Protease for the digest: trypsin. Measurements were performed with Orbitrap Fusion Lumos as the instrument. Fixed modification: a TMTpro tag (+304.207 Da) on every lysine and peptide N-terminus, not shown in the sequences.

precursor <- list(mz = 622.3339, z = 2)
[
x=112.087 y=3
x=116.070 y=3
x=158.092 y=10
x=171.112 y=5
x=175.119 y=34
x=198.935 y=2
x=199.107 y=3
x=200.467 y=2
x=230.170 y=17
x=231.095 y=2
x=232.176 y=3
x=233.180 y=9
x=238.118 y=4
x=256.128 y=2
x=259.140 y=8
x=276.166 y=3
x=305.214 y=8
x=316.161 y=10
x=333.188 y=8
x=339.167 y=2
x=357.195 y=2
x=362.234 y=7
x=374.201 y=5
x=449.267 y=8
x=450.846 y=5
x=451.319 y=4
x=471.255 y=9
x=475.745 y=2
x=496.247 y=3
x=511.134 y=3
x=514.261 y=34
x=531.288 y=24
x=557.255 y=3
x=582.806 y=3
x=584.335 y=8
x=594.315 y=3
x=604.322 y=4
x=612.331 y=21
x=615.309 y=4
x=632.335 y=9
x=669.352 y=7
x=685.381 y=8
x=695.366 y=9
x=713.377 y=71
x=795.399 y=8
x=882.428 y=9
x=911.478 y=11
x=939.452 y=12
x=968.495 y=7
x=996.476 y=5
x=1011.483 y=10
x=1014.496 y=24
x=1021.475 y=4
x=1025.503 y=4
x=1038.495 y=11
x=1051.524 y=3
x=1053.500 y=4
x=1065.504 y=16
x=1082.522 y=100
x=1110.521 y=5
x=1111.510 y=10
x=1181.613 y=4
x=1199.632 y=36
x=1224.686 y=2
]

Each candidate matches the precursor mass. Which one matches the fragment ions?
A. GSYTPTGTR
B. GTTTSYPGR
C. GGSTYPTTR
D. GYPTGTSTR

Answer: A (GSYTPTGTR). How many b and y ions does each candidate match? 13 for A, 3 for B, 5 for C and 5 for D.

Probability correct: 0.99
Interpreted peaks:
112.087 imm. R-NH3
158.092 y1-NH3
171.112 internal TP-CO
175.119 y1
199.107 internal TP
238.118 internal PTG-H2O
256.128 internal PTG
259.140 y2-NH3
276.166 y2
305.214 tag ion
316.161 y3-NH3
333.188 y3
362.234 b1
449.267 b2
514.261 y5-NH3
531.288 y5
584.335 a3
594.315 b3-H2O
612.331 b3
615.309 y6-NH3
632.335 y6
685.381 a4
695.366 b4-H2O
713.377 b4
795.399 y7
882.428 y8
911.478 b6
968.495 b7